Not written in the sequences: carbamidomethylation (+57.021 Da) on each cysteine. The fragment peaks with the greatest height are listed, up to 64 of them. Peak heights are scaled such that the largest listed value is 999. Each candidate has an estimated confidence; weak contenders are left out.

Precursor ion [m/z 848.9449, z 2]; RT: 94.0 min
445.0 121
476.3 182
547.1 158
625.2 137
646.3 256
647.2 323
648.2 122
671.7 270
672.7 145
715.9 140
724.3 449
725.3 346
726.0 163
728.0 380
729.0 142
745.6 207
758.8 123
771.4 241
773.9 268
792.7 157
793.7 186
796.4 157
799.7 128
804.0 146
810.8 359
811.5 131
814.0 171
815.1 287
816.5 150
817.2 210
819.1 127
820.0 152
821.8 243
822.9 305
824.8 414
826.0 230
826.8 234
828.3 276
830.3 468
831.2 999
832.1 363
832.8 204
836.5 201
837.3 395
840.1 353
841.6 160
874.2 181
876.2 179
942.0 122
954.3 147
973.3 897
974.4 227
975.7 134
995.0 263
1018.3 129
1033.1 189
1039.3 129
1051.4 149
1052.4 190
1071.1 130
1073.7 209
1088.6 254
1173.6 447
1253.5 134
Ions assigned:
476.3 y4
547.1 y5 +A
646.3 y6 +V
973.3 y9 +DLV
728.0 y14++
625.2 b6
724.3 b7 +V
1051.4 b10 +DLV
840.1 prec-H2O++
974.4 y9 isotope
Peptide call: (-17.03)-QMLGPDVDLVVADITK, 99%
Formula: C75H125N17O25S | Calculated monoisotopic mass: 1695.8753 Da | Precursor mass error: -0.0 ppm | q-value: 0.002 | Residues whose order the peaks leave open: Q1-M2, L3-D6, D8-V10, D13-K16

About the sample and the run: Proteins were subjected to digestion with trypsin. Fragmentation method: CID. Fragment tolerance: 0.5 m/z.